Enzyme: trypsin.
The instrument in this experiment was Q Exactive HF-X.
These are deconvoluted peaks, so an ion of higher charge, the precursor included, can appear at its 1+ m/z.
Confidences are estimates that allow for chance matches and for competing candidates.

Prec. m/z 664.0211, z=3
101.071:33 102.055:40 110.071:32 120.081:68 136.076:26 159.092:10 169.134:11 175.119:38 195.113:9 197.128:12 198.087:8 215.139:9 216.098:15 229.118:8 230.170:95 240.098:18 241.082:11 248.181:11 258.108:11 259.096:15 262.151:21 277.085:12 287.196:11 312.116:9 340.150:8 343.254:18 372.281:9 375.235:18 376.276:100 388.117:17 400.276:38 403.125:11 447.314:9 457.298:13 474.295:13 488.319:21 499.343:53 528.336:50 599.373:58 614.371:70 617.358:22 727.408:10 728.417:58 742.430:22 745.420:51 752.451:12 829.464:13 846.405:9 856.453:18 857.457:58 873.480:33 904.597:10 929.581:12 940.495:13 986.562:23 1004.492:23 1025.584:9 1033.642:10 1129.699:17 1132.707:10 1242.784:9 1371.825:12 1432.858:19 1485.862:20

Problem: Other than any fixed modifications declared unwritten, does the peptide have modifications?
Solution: Yes; a TMT 6/10/11-plex tag on the N-terminus and oxidation on M7.

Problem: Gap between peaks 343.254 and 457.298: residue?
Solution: Subtraction gives 114.044, which matches the residue mass of asparagine (N) (114.043).

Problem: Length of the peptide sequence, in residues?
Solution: 15 residues.

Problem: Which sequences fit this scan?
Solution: (+229.16)-LNAAEEM(+15.99)LQQELLSR 99%

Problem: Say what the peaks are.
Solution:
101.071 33 imm Q
102.055 40 imm E
110.071 32 ?
120.081 68 ?
136.076 26 ?
159.092 10 ?
169.134 11 ?
175.119 38 y(1)
195.113 9 ?
197.128 12 ?
198.087 8 ?
215.139 9 ?
216.098 15 ?
229.118 8 ?
230.170 95 whole tag
240.098 18 ?
241.082 11 ?
248.181 11 ?
258.108 11 ?
259.096 15 ?
262.151 21 y(2)
277.085 12 ?
287.196 11 ?
312.116 9 ?
340.150 8 ?
343.254 18 b(1)
372.281 9 ?
375.235 18 y(3)
376.276 100 ?
388.117 17 ?
400.276 38 ?
403.125 11 ?
447.314 9 ?
457.298 13 b(2)
474.295 13 ?
488.319 21 y(4)
499.343 53 ?
528.336 50 b(3)
599.373 58 b(4)
614.371 70 ?
617.358 22 y(5)
727.408 10 y(6)-H2O
728.417 58 b(5)
742.430 22 ?
745.420 51 y(6)
752.451 12 ?
829.464 13 a(6)
846.405 9 ?
856.453 18 y(7)-NH3
857.457 58 b(6)
873.480 33 y(7)
904.597 10 ?
929.581 12 ?
940.495 13 b(7)-CH4SO
986.562 23 y(8)
1004.492 23 b(7)
1025.584 9 ?
1033.642 10 ?
1129.699 17 ?
1132.707 10 ?
1242.784 9 ?
1371.825 12 ?
1432.858 19 ?
1485.862 20 ?

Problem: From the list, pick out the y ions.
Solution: y1, y2, y3, y4, y5, y6, y7 and y8.

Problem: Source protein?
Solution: Liprin-beta-2 (PPFIBP2, Q8ND30), residues 153 to 167.

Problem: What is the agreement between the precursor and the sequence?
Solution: The theoretical value, m/z 664.0207, yields a relative error of +0.5 ppm.